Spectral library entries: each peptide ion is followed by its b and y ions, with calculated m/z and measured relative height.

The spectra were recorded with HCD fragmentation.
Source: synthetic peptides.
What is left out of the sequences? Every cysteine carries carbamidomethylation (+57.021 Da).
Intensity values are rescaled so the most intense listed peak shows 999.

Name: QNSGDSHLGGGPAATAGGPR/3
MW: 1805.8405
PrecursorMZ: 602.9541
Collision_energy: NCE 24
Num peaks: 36
175.1190 29 y1+
229.1295 29 y5++
243.1088 171 b2+
279.6534 114 y6++
315.1719 86 y7++
329.1932 86 y3+
330.1408 29 b3+
363.6437 57 b7++
386.2146 685 y4+
399.2169 485 y9++
420.1858 86 b8++
427.7276 57 y10++
448.6965 29 b9++
457.2518 628 y5+
477.2072 57 b10++
502.1892 29 b5+
505.7180 57 b11++
541.2911 171 y13++
558.2994 828 y6+
589.7629 29 b13++
609.8206 29 y14++
625.2814 86 b14++
629.3365 685 y7+
653.3365 342 y15++
675.8053 29 b15++
700.3737 228 y8+
710.8500 86 y16++
726.2802 57 b7+
739.3608 342 y17++
782.8768 999 y18++
797.4265 171 y9+
839.8983 228 y19++
854.4479 86 y10+
911.4694 86 y11+
968.4908 342 y12+
1081.5748 86 y13+

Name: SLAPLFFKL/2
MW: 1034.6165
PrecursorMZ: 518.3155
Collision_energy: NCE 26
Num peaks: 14
132.1019 30 y1+
201.1234 999 b2+
260.1969 100 y2+
272.1605 350 b3+
369.2133 10 b4+
382.7389 669 y6++
407.2653 80 y3+
418.2574 370 y7++
554.3337 130 y4+
629.3657 10 b6+
667.4178 90 y5+
764.4705 959 y6+
776.4341 20 b7+
835.5076 699 y7+

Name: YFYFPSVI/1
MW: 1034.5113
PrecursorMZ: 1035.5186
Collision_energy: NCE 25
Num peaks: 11
231.1703 60 y2+
311.1390 380 b2+
318.2024 30 y3+
415.2551 999 y4+
474.2024 539 b3+
562.3235 260 y5+
621.2708 90 b4+
718.3235 40 b5+
725.3868 20 y6+
805.3555 20 b6+
904.4240 70 b7+

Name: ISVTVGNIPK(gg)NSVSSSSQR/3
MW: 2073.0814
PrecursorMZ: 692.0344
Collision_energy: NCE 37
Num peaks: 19
175.1190 130 y1+
201.1234 470 b2+
303.1775 50 y2+
390.2096 50 y3+
401.2395 50 b4+
477.2416 110 y4+
564.2736 160 y5+
597.2971 50 y10++
645.8235 819 y11++
651.3057 809 y6+
671.3723 30 b7+
702.3655 50 y12++
750.3741 260 y7+
837.4061 370 y8+
951.4490 589 y9+
1193.5869 150 y10+
1290.6396 999 y11+
1403.7238 50 y12+
1574.7881 30 y14+